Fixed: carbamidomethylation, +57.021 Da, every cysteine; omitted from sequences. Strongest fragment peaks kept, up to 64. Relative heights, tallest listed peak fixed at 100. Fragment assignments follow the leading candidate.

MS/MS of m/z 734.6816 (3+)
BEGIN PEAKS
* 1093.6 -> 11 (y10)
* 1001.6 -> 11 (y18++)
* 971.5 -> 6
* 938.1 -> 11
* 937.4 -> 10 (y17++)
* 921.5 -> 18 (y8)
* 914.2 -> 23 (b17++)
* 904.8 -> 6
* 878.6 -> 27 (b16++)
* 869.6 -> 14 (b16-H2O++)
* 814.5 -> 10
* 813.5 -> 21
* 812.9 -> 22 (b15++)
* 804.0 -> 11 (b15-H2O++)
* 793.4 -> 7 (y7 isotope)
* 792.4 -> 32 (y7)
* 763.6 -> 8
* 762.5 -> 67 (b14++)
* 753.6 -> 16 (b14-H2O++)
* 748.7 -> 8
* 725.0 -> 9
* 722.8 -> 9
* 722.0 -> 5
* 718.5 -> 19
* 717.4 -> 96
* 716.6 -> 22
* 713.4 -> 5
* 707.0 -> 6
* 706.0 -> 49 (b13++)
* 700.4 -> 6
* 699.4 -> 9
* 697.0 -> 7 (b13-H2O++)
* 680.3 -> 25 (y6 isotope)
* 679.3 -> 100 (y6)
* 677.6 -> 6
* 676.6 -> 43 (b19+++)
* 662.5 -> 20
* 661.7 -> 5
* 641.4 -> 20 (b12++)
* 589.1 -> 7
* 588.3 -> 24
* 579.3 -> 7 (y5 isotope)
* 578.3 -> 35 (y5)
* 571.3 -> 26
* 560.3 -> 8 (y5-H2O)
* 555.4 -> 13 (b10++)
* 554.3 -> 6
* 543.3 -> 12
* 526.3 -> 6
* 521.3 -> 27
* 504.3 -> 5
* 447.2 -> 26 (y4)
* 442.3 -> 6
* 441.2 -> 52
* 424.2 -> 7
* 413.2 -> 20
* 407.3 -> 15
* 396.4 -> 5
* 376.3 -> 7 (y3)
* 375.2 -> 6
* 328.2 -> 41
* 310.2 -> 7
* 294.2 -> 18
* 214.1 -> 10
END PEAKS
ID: VTKPHLCSADGDEITMANSR [99%]
Theoretical neutral mass: 2201.0205 Da | Mass error: +1.1 ppm | Intensity explained: 51% | Source protein: Lengsin (Lgsn, Q7TT51) | Position in protein: 35-54 | Species: Rattus norvegicus | Measured neutral mass: 2201.023 Da

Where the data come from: The origin of the sample is Rattus norvegicus. Recorded for this sample: strain: Brown Norway; material: retina. The enzyme used for digestion was trypsin. Data were collected on LTQ Orbitrap Velos. The fragment scans are low resolution (about ±0.5 m/z).